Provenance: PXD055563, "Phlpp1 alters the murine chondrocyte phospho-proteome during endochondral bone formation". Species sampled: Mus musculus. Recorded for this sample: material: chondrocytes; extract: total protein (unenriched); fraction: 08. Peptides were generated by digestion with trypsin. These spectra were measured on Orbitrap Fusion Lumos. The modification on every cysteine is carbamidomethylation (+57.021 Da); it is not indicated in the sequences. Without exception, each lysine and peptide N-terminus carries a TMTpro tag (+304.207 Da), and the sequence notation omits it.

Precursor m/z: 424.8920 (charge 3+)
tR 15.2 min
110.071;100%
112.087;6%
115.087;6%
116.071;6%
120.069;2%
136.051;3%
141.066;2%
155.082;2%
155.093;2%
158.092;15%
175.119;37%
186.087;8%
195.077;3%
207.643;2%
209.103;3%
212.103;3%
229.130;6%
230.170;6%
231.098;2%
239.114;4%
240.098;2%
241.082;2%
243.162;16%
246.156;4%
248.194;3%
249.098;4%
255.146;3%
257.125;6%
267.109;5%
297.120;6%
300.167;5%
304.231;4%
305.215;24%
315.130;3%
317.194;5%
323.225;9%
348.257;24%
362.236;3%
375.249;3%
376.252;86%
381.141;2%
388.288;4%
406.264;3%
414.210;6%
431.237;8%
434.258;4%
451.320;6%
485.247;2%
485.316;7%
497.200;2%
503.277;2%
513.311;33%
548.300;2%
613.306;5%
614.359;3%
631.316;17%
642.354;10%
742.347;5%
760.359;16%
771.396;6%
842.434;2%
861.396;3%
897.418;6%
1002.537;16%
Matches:
1. AHEEANAAR (99%)
Modifications: only the fixed ones
Elemental formula: C46[13C]7H86N16[15N]2O18
Calculated mass: 1271.6543 Da
Matched intensity: 78%
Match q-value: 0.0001
From protein: U4/U6 small nuclear ribonucleoprotein Prp3 (Prpf3, Q922U1)
Location: 510-518
Species: Mus musculus
Order not fixed by the main ion series: none
What each peak is: 175.12 (y1), 246.16 (y2), 317.19 (y3), 431.24 (y4), 631.32 (y6), 760.36 (y7), 897.42 (y8), 376.25 (b1), 513.31 (b2), 642.35 (b3), 771.40 (b4), 842.43 (b5), 158.09 (y1-NH3), 229.13 (y2-NH3), 300.17 (y3-NH3), 414.21 (y4-NH3), 485.25 (y5-NH3), 613.31 (y6-H2O), 742.35 (y7-H2O), 348.26 (a1), 485.32 (a2), 614.36 (a3), 186.09 (internal AN), 239.11 (internal HE-CO), 249.10 (internal HE-H2O), 257.13 (internal ANA), 267.11 (internal HE), 297.12 (internal EAN-H2O), 315.13 (internal EAN), 110.07 (imm H), 112.09 (imm R-NH3), 305.22 (tag ion)